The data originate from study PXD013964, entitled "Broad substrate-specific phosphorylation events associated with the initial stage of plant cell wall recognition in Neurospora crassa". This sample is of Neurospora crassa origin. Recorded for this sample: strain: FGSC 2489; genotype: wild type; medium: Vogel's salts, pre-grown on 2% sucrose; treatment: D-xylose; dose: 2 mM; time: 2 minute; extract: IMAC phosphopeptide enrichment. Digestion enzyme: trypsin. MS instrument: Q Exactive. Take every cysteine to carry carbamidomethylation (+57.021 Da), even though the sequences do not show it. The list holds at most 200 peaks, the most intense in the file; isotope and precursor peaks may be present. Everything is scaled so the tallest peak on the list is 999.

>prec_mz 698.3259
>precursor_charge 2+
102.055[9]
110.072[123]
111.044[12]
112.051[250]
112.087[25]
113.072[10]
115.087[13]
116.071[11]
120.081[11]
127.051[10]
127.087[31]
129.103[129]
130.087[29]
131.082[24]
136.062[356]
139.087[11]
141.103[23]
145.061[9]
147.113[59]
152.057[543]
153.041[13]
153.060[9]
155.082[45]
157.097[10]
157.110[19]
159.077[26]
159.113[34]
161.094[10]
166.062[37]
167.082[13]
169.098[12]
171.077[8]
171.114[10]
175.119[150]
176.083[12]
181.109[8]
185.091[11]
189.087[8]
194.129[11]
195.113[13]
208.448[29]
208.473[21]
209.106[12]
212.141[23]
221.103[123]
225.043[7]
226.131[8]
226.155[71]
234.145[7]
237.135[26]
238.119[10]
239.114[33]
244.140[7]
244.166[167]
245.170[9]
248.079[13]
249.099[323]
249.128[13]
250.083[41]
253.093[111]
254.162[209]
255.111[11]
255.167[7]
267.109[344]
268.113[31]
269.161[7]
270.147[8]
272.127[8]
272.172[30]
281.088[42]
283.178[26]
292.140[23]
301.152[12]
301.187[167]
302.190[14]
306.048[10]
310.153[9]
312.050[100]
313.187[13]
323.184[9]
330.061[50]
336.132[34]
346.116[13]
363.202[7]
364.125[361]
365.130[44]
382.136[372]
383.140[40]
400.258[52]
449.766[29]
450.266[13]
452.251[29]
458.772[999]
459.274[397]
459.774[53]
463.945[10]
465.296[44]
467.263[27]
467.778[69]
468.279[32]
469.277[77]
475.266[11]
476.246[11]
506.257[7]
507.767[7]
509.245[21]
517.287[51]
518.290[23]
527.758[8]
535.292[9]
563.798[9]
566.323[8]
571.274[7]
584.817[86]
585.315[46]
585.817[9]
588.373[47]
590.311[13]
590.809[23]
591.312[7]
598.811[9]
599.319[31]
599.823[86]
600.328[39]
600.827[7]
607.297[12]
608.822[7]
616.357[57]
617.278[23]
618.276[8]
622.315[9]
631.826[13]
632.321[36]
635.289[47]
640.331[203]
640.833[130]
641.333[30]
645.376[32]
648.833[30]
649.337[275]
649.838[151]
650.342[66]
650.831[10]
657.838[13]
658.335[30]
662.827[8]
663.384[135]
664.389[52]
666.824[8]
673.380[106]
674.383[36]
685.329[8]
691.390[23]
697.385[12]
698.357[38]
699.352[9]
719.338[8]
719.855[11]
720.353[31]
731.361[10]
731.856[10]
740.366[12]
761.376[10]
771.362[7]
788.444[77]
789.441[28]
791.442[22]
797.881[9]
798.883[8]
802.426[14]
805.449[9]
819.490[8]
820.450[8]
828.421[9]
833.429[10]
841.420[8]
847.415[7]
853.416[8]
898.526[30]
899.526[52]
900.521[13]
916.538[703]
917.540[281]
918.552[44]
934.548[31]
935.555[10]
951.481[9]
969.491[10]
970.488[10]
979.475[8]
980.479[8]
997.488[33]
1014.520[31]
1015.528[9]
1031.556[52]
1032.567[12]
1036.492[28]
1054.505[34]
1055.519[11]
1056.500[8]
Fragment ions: 102.055 a1; 110.072 immonium H; 112.087 immonium R-NH3; 127.087 internal GP-CO; 129.103 y1-H2O; 130.087 y1-NH3; 147.113 y1; 155.082 internal GP; 157.097 internal VG; 195.113 internal PP; 226.155 y2-H2O; 239.114 a2; 244.166 y2; 245.170 y2 13C; 249.099 b2-H2O; 253.093 internal HD; 254.162 internal PR; 255.167 internal PR 13C; 267.109 b2; 268.113 b2 13C; 283.178 y3-H2O; 301.187 y3; 302.190 y3 13C; 364.125 b3-H2O; 365.130 b3-H2O 13C; 382.136 b3; 383.140 b3 13C; 400.258 y4; 458.772 y9-H3PO4^2; 459.274 y9-H3PO4^2 13C; 459.774 y9-H3PO4^2 13C2; 469.277 y5-H3PO4; 527.758 b10-H3PO4^2; 584.817 y11-H3PO4^2; 585.315 y11-H3PO4^2 13C; 585.817 y11-H3PO4^2 13C2; 607.297 a5; 617.278 b5-H2O; 618.276 b5-H2O 13C; 635.289 b5; 649.337 p-H3PO4^2; 649.838 p-H3PO4^2 13C; 650.342 p-H3PO4^2 13C2; 663.384 y7-H3PO4; 664.389 y7-H3PO4 13C; 819.490 y8-H3PO4; 916.538 y9-H3PO4; 917.540 y9-H3PO4 13C; 997.488 b9-H3PO4; 1014.520 y9; 1015.528 y9 13C; 1031.556 y10-H3PO4; 1032.567 y10-H3PO4 13C; 1054.505 b10-H3PO4
Peptide: EHDPRPPS[Phospho]VGPK - very strong
PTMs: phosphorylation on S8
Calculated monoisotopic mass: 1394.6344 Da
Precursor mass error: +2.1 ppm
Matched intensity: 59%
Cleavages seen: 7 of 11
Organism: Neurospora crassa
Residues whose order the peaks leave open: E1-H2, P4-R5, P6-S8